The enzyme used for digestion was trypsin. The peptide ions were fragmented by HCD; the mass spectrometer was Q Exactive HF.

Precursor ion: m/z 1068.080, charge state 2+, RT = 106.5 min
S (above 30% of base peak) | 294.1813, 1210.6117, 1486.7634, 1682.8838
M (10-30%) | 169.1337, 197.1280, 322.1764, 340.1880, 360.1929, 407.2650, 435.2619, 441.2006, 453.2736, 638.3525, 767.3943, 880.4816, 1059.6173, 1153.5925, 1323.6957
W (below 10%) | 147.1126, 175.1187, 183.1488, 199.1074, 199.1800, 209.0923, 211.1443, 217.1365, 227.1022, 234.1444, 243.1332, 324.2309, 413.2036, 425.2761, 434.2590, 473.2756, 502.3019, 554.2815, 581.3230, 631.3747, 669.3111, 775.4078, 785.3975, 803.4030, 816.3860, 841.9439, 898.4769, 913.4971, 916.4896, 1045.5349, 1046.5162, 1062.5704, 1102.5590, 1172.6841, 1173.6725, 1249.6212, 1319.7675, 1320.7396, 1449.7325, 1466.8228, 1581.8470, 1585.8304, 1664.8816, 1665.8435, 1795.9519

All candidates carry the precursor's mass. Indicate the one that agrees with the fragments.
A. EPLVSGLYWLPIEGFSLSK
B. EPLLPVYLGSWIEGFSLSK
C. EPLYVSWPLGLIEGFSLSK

Option B.

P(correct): 99%
Peak assignments: 1682.8838 [y15] | 1210.6117 [y11] | 1486.7634 [y13] | 340.1880 [b3] | 169.1337 [internal PV-CO] | 1323.6957 [y12] | 453.2736 [b4] | 767.3943 [y7] | 360.1929 [internal PVY] | 638.3525 [y6] | 435.2619 [b4-H2O] | 197.1280 [internal PV] | 322.1764 [b3-H2O] | 880.4816 [y8] | 1153.5925 [y10] | 425.2761 [a4] | 211.1443 [internal PL] | 473.2756 [internal LPVY] | 1585.8304 [y14] | 324.2309 [internal PLL] | 1664.8816 [y15-H2O] | 434.2590 [y4] | 227.1022 [b2] | 841.9439 [y15^2] | 199.1074 [a2] | 234.1444 [y2] | 183.1488 [internal PL-CO] | 147.1126 [y1] | 1795.9519 [y16] | 243.1332 [internal IE] | 1665.8435 [y15-NH3] | 631.3747 [b6-H2O] | 581.3230 [y5] | 209.0923 [b2-H2O] | 898.4769 [y16^2]